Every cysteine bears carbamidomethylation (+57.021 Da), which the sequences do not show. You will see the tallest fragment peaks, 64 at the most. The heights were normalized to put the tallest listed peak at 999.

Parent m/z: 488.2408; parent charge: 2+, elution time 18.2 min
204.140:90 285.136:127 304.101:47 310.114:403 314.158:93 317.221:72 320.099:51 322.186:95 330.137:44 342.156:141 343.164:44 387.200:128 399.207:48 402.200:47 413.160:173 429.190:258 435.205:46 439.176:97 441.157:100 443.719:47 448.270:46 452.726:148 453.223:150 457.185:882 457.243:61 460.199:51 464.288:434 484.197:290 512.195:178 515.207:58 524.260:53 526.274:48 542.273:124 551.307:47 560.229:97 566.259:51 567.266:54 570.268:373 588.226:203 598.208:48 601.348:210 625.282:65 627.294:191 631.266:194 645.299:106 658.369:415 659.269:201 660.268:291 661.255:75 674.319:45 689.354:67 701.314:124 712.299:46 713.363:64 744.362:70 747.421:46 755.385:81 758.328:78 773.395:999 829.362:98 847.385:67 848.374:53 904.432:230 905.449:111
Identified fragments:
- internal DGH, 310.114
- y3, 317.221
- b6^2+, 330.137
- internal GHF, 342.156
- y7^2+, 387.200
- internal MDGH, 441.157
- y8-H2O^2+, 443.719
- y8^2+, 452.726
- internal DGHF, 457.185
- y4, 464.288
- a5, 484.197
- b5, 512.195
- y5, 601.348
- a6, 631.266
- y6, 658.369
- b6, 659.269
- y7-H2O, 755.385
- y7, 773.395
- b8, 829.362
- y8, 904.432
Top candidate: AMDGHFIGK
Confidence in the match: high
Competing matches: none
Modifications: none; Calculated monoisotopic mass: 974.4644 Da; Bond coverage: 7 of 8

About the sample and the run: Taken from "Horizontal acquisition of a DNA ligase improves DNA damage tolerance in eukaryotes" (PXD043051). Sample: Adineta vaga. Sample details: material: whole animal soluble protein extract. The proteins were cleaved with trypsin. Which instrument? timsTOF Pro.